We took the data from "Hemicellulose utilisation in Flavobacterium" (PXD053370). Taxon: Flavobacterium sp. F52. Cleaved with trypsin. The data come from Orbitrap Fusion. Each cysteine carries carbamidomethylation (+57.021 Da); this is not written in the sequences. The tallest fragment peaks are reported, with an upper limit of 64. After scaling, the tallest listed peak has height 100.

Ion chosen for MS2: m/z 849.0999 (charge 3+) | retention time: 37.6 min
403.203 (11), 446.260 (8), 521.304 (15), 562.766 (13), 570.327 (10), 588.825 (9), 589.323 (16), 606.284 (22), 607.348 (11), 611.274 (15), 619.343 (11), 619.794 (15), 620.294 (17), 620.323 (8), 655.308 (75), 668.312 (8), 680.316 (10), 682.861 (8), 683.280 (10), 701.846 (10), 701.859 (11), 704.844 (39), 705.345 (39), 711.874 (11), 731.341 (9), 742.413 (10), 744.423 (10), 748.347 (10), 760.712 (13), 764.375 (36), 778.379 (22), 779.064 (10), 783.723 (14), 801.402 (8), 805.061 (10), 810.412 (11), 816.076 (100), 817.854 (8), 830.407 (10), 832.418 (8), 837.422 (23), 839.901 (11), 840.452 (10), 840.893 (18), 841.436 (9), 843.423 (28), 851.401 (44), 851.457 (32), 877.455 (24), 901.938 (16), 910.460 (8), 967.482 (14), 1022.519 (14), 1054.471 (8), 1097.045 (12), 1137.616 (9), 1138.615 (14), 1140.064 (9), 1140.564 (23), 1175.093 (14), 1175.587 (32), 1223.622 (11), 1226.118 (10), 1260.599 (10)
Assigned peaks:
764.375	y7
877.455	y8
1137.616	y10
837.422	y15++
901.938	y16++
1022.519	y18++
1175.093	y21++
783.723	y21+++
1223.622	y22++
816.076	y22+++
562.766	b10++
619.794	b11++
655.308	b12++
704.844	b13++
778.379	b14++
611.274	b11-NH3++
843.423	parent-NH3+++
620.294	b11++ 13C
705.345	b13++ 13C
1175.587	y21++ 13C
Peptide: VPASFLQEHDNAVFILDKEASSK (secure)
Modifications: none
Elemental formula: C114H177N29O37
Monoisotopic mass: 2544.2860 Da
Error: -3.2 ppm
Matched intensity: 51%
Cleavages seen: 12 of 22
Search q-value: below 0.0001